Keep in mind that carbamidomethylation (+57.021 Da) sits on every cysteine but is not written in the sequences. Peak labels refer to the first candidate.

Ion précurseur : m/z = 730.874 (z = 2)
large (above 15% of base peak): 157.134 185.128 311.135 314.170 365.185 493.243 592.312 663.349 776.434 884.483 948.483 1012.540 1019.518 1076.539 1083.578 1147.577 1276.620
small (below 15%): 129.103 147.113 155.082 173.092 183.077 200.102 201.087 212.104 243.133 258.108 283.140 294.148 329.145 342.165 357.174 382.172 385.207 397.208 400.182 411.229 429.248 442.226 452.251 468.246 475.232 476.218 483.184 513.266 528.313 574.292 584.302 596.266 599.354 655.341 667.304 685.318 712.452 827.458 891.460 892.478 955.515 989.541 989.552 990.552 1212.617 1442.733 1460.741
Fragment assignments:
mz,ion
147.11,y1 +K
294.15,y2 +M[+15.9949]
365.19,y3 +A
493.24,y4 +Q
592.31,y5 +V
663.35,y6 +A
776.43,y7 +L
891.46,y8 +D
948.48,y9 +G
1019.52,y10 +A
1076.54,y11 +G
1147.58,y12 +A
574.29,y12 2+
1276.62,y13 +E
185.13,b2 +AI
314.17,b3 +E
385.21,b4 +A
442.23,b5 +G
513.27,b6 +A
685.32,b8 +GD
129.10,y1-H2O
429.25,y4-CH4SO
475.23,y4-H2O
476.22,y4-NH3
528.31,y5-CH4SO
599.35,y6-CH4SO
827.46,y8-CH4SO
884.48,y9-CH4SO
955.52,y10-CH4SO
1012.54,y11-CH4SO
1083.58,y12-CH4SO
1212.62,y13-CH4SO
667.30,b8-H2O
157.13,a2
1460.74,parent
173.09,internal EA-CO
183.08,internal EA-H2O
200.10,internal QA
201.09,internal EA
243.13,internal IE
258.11,internal EAG
329.15,internal EAGA
357.17,internal AGDL
Possible sequences:
1. AIEAGAGDLAVQAM[+15.9949]K, very strong
Elemental formula: C61H105N17O22S
Calculated mass: 1459.7341 Da
Cleavages seen: 13 of 14
Order not shown by the fragments: A1-I2

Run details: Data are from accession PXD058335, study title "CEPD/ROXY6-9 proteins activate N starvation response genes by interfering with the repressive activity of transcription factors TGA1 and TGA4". The specimen is from Arabidopsis thaliana. Recorded for this sample: strain: Col-0; material: root; treatment: biotin 150 µM, 1 h; extract: streptavidin pull-down of biotinylated proteins. The digesting enzyme was trypsin. Instrument for these spectra: Q Exactive HF. Multiply charged fragments may be listed at their singly charged m/z, since the data were charge-deconvoluted.